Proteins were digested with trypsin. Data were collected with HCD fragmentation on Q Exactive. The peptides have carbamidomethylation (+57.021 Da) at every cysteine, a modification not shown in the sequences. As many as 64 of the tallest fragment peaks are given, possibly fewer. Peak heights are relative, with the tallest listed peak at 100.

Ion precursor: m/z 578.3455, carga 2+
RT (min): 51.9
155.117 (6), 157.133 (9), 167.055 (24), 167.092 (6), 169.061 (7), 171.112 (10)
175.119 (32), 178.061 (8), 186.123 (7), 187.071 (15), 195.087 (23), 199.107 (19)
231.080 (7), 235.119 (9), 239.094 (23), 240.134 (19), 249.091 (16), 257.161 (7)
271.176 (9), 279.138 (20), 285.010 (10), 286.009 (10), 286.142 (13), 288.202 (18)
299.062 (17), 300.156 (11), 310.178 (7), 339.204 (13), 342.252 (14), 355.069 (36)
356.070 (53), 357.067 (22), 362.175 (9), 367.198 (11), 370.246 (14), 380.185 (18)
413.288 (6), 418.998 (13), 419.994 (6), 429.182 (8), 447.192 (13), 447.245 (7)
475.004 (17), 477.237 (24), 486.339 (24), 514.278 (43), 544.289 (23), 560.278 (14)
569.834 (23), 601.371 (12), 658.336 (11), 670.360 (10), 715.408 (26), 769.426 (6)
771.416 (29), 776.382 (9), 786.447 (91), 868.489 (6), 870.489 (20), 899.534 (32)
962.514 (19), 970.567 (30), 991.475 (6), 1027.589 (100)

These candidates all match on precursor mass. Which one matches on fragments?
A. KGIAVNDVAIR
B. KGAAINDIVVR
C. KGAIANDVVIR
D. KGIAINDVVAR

Option C. How many b and y ions match? 8 for A, 10 for B, 15 for C and 6 for D.

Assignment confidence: 0.99
Annotated peaks: 1027.589 y10 | 786.447 y7 | 175.119 y1 | 899.534 y8 | 970.567 y9 | 715.408 y6 | 486.339 y4 | 569.834 parent-NH3^2 | 240.134 b3-NH3 | 288.202 y2 | 370.246 b4 | 342.252 a4 | 601.371 y5 | 670.360 b7 | 271.176 y2-NH3 | 257.161 b3 | 186.123 b2 | 868.489 b9 | 769.426 b8
Looks chimeric with: EGVVLNPHYK/2 at m/z 578.31, with 187.071 b2 | 286.142 b3 | 310.178 y2 | 544.289 y4 | 771.416 y6 | 870.489 y7